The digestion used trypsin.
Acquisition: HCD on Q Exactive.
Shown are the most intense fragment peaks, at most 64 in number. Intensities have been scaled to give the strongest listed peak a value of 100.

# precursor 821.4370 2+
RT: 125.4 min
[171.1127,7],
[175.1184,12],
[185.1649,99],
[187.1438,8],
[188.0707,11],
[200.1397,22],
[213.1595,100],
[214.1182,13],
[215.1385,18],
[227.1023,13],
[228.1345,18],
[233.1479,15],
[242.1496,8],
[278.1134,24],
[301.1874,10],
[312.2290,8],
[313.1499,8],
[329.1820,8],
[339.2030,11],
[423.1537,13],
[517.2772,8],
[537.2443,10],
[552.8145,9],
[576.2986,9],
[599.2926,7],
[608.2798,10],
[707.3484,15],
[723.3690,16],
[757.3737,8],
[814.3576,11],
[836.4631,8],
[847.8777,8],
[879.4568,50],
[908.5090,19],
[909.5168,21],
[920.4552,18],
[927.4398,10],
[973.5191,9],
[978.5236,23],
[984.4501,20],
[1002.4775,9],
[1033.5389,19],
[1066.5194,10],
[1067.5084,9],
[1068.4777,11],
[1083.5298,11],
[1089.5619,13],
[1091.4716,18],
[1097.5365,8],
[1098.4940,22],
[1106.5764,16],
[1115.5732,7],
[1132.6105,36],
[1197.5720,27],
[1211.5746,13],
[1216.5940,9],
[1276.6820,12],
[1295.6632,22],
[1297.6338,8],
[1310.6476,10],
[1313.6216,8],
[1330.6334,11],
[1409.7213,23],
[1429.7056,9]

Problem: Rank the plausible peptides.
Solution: LVVNGLDAHNVYNLT (almost certain)

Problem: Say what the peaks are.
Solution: b2 213.1595, a2 185.1649, b11 1132.6105, b13 1409.7213, b12 1295.6632, b10 1033.5389, y2-H2O 215.1385, y6 723.3690, y2 233.1479, y12 1330.6334, y13 1429.7056, y11 1216.5940, b10(2+) 517.2772, b3 312.2290, y3-H2O 329.1820, y12-NH3 1313.6216, b11-NH3 1115.5732

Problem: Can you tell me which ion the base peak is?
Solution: m/z 213.1595 corresponds to b2, i.e. the first 2 residues (LV), charge 1+.

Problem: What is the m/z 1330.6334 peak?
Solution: For m/z 1330.6334, the assignment is y12: the last 12 residues (NGLDAHNVYNLT), charge 1+.

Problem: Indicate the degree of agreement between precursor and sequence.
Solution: Referenced to the computed m/z of 821.4334, the error is +4.4 ppm.